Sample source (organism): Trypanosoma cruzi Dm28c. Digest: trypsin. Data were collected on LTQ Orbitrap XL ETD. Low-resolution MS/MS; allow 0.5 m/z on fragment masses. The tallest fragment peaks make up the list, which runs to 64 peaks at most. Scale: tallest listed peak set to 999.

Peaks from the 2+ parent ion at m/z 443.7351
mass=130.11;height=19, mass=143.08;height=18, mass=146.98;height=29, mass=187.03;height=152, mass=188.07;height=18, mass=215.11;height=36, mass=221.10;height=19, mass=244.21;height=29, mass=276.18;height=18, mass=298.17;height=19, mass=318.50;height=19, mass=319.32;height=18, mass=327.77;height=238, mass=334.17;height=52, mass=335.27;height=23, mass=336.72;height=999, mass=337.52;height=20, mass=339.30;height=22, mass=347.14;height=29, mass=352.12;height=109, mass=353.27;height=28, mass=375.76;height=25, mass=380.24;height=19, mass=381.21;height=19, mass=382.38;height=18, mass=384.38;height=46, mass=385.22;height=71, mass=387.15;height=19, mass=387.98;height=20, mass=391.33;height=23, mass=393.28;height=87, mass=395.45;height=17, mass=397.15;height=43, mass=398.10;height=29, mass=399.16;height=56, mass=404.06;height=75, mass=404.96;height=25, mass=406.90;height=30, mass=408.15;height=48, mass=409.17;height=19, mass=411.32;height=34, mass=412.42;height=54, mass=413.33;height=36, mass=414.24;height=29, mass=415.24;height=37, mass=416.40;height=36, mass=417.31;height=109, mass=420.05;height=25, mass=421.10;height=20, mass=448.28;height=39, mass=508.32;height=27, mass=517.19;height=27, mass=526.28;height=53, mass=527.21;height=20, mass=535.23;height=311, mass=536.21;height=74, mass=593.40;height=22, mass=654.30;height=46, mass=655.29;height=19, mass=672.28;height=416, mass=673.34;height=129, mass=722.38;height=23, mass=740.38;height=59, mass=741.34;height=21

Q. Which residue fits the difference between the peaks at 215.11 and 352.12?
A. Between the peaks lies a gap of 137.01, matching histidine (H), for which the residue mass is 137.06.

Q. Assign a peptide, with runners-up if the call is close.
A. TLHSTAEK (confidence 99%)

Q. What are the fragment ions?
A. 336.72 y_6^2+, 672.28 y_6, 535.23 y_5, 327.77 y_6-18^2+, 187.03 a_2, 673.34 y_6 isotope, 352.12 b_3, 393.28 y_7^2+, 536.21 y_5 isotope, 740.38 b_7, 334.17 b_3-18, 654.30 y_6-18, 448.28 y_4, 215.11 b_2, 146.98 y_1, 347.14 y_3, 353.27 b_3 isotope, 517.19 y_5-18, 722.38 b_7-18, 741.34 b_7 isotope

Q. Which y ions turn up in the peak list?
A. y1, y3, y4, y5, y6 and y7.